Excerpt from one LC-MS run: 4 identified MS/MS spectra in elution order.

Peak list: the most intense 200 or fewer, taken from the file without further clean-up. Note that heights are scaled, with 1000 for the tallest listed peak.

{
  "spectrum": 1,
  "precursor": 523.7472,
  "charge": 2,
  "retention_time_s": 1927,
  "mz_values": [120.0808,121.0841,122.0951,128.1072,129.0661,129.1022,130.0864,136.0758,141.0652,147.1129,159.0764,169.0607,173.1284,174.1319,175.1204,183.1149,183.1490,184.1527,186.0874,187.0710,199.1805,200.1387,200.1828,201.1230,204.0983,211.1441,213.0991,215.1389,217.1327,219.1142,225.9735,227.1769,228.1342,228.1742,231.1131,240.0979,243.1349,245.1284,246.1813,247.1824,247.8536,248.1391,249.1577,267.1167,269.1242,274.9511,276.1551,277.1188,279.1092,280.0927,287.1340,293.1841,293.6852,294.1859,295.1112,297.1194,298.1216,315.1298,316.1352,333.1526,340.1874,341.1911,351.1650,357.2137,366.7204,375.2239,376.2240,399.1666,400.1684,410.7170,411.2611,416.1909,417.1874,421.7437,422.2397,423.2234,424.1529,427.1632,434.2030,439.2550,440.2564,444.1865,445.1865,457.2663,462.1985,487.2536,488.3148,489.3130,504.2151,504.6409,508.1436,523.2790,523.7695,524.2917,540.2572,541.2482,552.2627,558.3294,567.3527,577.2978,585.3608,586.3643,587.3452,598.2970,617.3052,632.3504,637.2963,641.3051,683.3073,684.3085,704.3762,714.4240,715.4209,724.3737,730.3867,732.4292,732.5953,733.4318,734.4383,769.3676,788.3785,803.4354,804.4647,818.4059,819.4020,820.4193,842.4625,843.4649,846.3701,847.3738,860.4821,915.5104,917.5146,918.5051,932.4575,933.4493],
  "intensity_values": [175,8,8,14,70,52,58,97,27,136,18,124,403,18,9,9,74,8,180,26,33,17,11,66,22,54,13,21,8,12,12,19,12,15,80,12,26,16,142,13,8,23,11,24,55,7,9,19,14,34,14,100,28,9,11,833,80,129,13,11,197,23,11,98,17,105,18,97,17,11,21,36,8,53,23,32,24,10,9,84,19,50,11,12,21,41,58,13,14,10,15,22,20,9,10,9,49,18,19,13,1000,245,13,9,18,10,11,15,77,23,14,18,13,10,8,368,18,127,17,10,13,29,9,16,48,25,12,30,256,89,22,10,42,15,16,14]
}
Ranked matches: {"SIYMEFEK": "98%"}
Mods: none | Calculated monoisotopic mass: 1045.4790 Da
What each peak is: y1 (147.1129) | y2 (276.1551) | y3 (423.2234) | y4 (552.2627) | y5 (683.3073) | y6 (846.3701) | b2 (201.1230) | y1-H2O (129.1022) | y1-NH3 (130.0864) | y5-H2O 2+ (333.1526) | b2-H2O (183.1149) | a2 (173.1284) | int YME (424.1529) | F immonium (120.0808) | Y immonium (136.0758) | F immonium iso1 (121.0841) | a2 iso1 (174.1319) | y5 iso1 (684.3085) | y6 iso1 (847.3738)
Probably mixed in: EGQFPIEVK (2+), giving b2 (187.0710) | y2 (246.1813) | b3 (315.1298) | y3 (375.2239) | b4 (462.1985) | y5 (585.3608) | y6 (732.4292) | y7 (860.4821) | y8 (917.5146)

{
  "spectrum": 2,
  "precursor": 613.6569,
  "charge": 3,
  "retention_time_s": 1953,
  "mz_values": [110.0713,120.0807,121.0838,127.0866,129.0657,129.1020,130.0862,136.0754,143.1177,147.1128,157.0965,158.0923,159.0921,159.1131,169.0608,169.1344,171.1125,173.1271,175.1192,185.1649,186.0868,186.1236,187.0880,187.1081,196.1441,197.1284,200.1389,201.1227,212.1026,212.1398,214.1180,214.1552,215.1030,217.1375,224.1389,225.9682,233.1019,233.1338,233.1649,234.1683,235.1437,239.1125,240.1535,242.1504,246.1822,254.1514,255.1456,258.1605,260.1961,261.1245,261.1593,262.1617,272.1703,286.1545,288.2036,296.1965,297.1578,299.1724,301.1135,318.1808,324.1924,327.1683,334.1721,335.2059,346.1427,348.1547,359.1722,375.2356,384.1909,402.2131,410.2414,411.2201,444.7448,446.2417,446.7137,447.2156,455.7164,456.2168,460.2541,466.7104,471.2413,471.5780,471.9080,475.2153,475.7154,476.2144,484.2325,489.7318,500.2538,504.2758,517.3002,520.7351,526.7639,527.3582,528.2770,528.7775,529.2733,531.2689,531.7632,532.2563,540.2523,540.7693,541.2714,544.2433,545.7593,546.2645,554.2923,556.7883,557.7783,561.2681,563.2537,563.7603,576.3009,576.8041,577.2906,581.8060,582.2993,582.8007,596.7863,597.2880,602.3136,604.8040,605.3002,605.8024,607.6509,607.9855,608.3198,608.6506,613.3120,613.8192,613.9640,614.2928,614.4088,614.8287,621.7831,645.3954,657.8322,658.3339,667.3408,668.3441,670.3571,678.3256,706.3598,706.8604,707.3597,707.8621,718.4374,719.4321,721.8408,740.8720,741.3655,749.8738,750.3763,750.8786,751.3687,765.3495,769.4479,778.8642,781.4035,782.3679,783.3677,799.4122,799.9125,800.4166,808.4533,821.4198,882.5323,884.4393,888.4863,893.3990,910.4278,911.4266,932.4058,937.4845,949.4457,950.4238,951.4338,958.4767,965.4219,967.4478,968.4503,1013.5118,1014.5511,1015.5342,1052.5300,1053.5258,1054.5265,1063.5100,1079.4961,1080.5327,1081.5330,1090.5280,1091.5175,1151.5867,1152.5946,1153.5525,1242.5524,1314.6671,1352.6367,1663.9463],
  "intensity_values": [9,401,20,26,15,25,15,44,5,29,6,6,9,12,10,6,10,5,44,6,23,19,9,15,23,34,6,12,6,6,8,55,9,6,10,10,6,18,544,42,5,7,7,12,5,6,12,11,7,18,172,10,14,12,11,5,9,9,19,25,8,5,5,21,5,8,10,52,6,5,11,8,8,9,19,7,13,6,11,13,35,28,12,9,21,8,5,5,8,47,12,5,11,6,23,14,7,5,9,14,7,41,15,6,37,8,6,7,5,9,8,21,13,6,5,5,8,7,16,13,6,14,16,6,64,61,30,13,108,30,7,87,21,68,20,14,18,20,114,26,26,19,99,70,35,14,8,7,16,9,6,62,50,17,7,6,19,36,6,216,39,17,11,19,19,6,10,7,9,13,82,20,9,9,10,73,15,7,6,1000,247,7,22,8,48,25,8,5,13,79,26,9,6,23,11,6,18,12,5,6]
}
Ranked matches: {"QIVSPYVDEYKEQLK": "90%"}
Mods: none | Calculated monoisotopic mass: 1837.9462 Da
What each peak is: y1 (147.1128) | y2 (260.1961) | y4 (517.3002) | y5 (645.3954) | y6 (808.4533) | y7 (937.4845) | y8 (1052.5300) | y8 2+ (526.7639) | y9 (1151.5867) | y9 2+ (576.3009) | y10 (1314.6671) | y10 2+ (657.8322) | y11 2+ (706.3598) | y12 2+ (749.8738) | y12 3+ (500.2538) | y13 2+ (799.4122) | b2 (242.1504) | y1-H2O (129.1020) | y1-NH3 (130.0862) | y7-H2O 2+ (460.2541) | y12-H2O 2+ (740.8720) | b2-H2O (224.1389) | b3-NH3 (324.1924) | b4-H2O (410.2414) | b4-NH3 (411.2201) | b6-H2O (670.3571) | b8-H2O (884.4393) | b9-H2O (1013.5118) | a2 (214.1552) | precursor-H2O 3+ (607.6509) | Y immonium (136.0754) | y9 2+ iso1 (576.8041) | precursor-H2O 3+ iso1 (607.9855) | precursor-H2O 3+ iso2 (608.3198) | precursor-H2O 3+ iso3 (608.6506) | y10 2+ iso1 (658.3339) | y11 2+ iso1 (706.8604) | y11 2+ iso2 (707.3597) | y11 2+ iso3 (707.8621) | y12 2+ iso1 (750.3763) | y12 2+ iso2 (750.8786) | y13 2+ iso1 (799.9125) | y13 2+ iso2 (800.4166) | y8 iso1 (1053.5258) | y8 iso2 (1054.5265) | y9 iso1 (1152.5946)
Probably mixed in: FLGQDYESLR (2+), giving y1 (175.1192) | b2 (261.1593) | y2 (288.2036) | b3 (318.1808) | y3 (375.2356) | b4 (446.2417) | y4 (504.2758) | b5 (561.2681) | y5 (667.3408) | y6 (782.3679) | y7 (910.4278) | y8 (967.4478) | y9 (1080.5327)

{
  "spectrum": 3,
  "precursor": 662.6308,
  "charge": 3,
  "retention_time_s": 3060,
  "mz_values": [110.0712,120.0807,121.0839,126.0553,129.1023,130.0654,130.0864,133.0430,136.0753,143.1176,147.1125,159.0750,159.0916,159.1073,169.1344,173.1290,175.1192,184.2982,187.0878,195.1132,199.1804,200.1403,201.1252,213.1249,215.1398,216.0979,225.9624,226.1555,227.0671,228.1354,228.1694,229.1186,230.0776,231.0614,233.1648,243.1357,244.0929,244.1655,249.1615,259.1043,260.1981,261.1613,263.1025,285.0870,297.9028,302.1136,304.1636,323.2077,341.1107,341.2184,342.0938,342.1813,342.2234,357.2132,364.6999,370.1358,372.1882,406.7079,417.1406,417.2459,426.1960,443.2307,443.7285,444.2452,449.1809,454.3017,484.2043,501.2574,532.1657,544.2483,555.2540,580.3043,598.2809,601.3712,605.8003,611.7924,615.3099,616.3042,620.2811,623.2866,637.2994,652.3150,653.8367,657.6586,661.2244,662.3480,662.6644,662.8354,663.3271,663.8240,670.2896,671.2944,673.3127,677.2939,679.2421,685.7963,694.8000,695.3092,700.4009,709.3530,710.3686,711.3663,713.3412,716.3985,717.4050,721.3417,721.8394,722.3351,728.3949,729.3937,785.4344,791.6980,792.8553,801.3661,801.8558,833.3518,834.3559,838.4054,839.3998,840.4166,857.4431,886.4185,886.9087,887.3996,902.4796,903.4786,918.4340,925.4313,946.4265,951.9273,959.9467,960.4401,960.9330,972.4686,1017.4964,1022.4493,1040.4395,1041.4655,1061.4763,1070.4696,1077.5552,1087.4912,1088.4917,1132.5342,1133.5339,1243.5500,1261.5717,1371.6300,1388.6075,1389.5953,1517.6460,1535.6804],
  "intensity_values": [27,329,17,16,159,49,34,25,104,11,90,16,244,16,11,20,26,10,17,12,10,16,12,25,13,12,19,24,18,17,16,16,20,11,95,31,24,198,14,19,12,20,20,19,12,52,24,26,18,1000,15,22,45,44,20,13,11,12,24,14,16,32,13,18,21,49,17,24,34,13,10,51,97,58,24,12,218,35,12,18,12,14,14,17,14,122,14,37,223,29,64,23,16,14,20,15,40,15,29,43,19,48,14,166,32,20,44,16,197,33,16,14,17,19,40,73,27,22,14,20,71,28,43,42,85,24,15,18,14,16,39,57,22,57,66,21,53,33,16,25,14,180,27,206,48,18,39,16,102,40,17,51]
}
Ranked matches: {"DRPWDYLDSEEYIER": "90%"}
Mods: none | Calculated monoisotopic mass: 1984.8803 Da | Protein match: Small ribosomal subunit protein mS40 (MRPS18B, A0A8D3BGS5) | Taxon: Scophthalmus maximus
What each peak is: y1 (175.1192) | y2 (304.1636) | y3 (417.2459) | y4 (580.3043) | y5 (709.3530) | y6 (838.4054) | y7 (925.4313) | y8 (1040.4395) | b5 (670.2896) | b6 (833.3518) | b7 (946.4265) | b8 (1061.4763) | y8-H2O (1022.4493) | b11-H2O 2+ (694.8000) | Y immonium (136.0753) | W immonium (159.0916) | b5 iso1 (671.2944) | b6 iso1 (834.3559)

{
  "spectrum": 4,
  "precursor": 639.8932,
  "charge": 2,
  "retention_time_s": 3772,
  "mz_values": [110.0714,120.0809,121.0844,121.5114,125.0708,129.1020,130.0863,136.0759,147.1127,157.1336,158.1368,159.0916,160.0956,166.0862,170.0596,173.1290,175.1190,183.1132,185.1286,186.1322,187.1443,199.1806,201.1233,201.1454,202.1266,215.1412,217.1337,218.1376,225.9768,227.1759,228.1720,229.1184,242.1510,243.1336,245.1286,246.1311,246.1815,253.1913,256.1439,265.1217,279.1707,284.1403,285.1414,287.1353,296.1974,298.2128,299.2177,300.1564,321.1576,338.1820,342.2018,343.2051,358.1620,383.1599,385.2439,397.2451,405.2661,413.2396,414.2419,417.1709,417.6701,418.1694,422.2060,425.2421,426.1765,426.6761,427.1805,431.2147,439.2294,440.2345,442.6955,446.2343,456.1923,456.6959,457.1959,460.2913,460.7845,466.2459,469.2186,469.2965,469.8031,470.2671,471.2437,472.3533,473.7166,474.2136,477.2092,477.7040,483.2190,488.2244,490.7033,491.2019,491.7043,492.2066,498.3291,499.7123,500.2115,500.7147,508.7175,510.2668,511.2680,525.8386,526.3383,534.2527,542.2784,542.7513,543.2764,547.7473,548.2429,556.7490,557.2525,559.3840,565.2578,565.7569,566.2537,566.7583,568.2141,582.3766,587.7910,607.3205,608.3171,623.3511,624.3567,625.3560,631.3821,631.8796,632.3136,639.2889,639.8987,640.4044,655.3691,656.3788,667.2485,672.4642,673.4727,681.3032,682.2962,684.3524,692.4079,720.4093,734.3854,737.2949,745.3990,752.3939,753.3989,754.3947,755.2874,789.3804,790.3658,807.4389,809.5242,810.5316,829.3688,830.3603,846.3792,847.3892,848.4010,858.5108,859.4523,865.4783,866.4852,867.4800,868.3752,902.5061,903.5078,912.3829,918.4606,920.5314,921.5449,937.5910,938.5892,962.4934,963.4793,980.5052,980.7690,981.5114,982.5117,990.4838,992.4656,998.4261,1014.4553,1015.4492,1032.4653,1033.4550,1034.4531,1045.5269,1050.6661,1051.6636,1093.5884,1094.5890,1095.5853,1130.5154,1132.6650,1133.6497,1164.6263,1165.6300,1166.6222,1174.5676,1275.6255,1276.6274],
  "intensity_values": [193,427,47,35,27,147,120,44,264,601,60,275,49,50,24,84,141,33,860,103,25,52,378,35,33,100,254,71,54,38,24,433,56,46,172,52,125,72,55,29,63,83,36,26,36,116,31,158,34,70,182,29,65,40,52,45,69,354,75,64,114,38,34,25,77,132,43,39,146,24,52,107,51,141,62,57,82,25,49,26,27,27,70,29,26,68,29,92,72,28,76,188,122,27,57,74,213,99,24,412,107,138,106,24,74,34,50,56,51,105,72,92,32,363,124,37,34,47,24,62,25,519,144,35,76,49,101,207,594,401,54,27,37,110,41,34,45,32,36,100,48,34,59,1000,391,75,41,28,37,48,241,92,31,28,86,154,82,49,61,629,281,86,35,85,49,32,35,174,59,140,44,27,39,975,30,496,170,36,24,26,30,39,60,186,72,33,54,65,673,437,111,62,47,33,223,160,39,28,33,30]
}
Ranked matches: {"DLLQHISLLVK": "99%"}
Mods: none | Calculated monoisotopic mass: 1277.7707 Da
What each peak is: y1 (147.1127) | y2 (246.1815) | y4 (472.3533) | y5 (559.3840) | y6 (672.4642) | y7 (809.5242) | y7 2+ (405.2661) | y8 (937.5910) | y8 2+ (469.2965) | y9 (1050.6661) | y9 2+ (525.8386) | y10 2+ (582.3766) | b2 (229.1184) | b3 (342.2018) | b4 (470.2671) | b5 (607.3205) | b6 (720.4093) | b7 (807.4389) | b8 (920.5314) | b10 (1132.6650) | y1-H2O (129.1020) | y1-NH3 (130.0863) | y2-H2O (228.1720) | y8-H2O 2+ (460.2913) | y8-NH3 2+ (460.7845) | b8-H2O (902.5061) | a2 (201.1233) | a6 (692.4079) | precursor-NH3 2+ (631.3821) | H immonium (110.0714) | a2 iso1 (202.1266) | b3 iso1 (343.2051) | y9 2+ iso1 (526.3383) | precursor-NH3 2+ iso1 (631.8796) | y6 iso1 (673.4727) | y7 iso1 (810.5316) | b8-H2O iso1 (903.5078) | y8 iso1 (938.5892) | y9 iso1 (1051.6636)
Probably mixed in: LALDLEIATYR (2+), giving y1 (175.1190) | b2 (185.1286) | b3 (298.2128) | y2 (338.1820) | b4 (413.2396) | y3 (439.2294) | y4 (510.2668) | y5 (623.3511) | b6 (655.3691) | y6 (752.3939) | y7 (865.4783) | y8 (980.5052) | y9 (1093.5884) | y10 (1164.6263)

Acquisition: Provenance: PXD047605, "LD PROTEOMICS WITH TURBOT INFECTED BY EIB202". Sample origin: Scophthalmus maximus. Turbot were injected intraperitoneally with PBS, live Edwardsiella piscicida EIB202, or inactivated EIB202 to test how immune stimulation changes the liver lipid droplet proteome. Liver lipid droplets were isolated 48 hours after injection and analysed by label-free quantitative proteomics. The sample: material: liver lipid droplets; time: 48 hours post-injection; treatment: PBS injection (control). Peptides were generated by digestion with trypsin. Fragmentation was carried out by HCD, with Q Exactive HF as the instrument.